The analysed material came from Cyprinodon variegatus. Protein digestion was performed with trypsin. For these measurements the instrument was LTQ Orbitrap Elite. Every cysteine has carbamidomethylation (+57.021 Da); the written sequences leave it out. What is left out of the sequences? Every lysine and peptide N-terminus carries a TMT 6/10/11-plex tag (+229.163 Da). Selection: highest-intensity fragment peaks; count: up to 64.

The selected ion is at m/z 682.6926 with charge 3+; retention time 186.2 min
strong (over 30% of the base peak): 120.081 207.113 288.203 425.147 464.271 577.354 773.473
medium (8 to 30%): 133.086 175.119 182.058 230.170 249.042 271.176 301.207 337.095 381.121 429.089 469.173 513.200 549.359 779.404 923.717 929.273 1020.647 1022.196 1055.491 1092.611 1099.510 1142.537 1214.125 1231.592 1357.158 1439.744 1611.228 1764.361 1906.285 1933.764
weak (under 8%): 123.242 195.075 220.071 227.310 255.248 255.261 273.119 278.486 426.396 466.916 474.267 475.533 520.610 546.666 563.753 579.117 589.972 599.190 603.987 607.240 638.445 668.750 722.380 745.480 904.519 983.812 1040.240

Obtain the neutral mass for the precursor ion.
2045.056 Da, which is the difference m/z − 1.00728 multiplied by 3.

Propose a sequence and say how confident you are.
AYLPVMESFGFTADLR, 99%

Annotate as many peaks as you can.
immonium F 120.081, y1 175.119, cleaved tag 230.170, y2-NH3 271.176, y2 288.203, b1 301.207, b2 464.271, y4 474.267, a3 549.359, b3 577.354, y6 722.380, a5 745.480, b5 773.473, y7 779.404, b6 904.519, y10 1142.537

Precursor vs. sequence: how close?
The error is +3.2 ppm, given a calculated m/z of 682.6904.

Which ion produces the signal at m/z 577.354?
The identity of the m/z 577.354 peak is b3: the first 3 residues (AYL), charge 1+.